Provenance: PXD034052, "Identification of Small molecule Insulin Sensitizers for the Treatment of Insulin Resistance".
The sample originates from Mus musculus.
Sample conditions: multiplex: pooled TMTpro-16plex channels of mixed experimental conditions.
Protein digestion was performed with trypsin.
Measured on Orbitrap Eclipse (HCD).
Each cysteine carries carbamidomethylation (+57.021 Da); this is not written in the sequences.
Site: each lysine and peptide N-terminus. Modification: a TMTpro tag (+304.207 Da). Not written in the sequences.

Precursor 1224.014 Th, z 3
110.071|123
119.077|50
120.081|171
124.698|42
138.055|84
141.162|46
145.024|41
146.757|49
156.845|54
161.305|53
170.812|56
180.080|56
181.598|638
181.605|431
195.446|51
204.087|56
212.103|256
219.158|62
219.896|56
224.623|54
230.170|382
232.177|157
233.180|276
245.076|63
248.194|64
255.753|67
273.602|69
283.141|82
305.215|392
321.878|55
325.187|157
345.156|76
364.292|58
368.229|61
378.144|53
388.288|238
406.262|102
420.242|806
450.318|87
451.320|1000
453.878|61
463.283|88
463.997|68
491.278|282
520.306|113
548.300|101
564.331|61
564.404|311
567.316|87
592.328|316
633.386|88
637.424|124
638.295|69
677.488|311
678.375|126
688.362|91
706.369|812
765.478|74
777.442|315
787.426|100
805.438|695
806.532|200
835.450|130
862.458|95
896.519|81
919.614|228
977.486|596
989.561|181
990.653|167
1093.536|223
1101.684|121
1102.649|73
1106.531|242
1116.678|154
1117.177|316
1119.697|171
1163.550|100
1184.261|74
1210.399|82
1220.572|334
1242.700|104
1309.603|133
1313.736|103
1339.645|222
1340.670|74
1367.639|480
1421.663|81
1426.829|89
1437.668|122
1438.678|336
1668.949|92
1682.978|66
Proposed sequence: DATNVGDEGGFAPNILENKEALELLK - almost certain
Chemical formula: C144[13C]21H268N34[15N]6O52
Calculated mass: 3669.0083 Da
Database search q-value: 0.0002
Taxon: Mus musculus
Measured neutral mass: 3669.020 Da
Order not fixed by the main ion series: P13-K19
Marked peaks: 451.320 y1; 706.369 b4; 420.242 b1; 805.438 b5; 977.486 b7; 1367.639 b11; 305.215 whole tag; 1438.678 b12; 1220.572 b10; 1117.177 y14^2 iso1; 592.328 b3; 777.442 a5; 677.488 y3; 564.404 y2; 491.278 b2; 212.103 internal-PN; 1106.531 b8; 919.614 y5; 1339.645 a11; 806.532 y4; 1119.697 y7; 120.081 imm(F); 990.653 y6; 325.187 internal-PNI; 1116.678 y14^2; 678.375 a4; 1101.684 y7-18; 1163.550 b9; 787.426 b5-18; 862.458 b6; 688.362 b4-18; 463.283 a2; 633.386 internal-KEA; 567.316 internal-PNILE; 283.141 internal-APN; 1421.663 b12-17; 245.076 internal-DE; 564.331 a3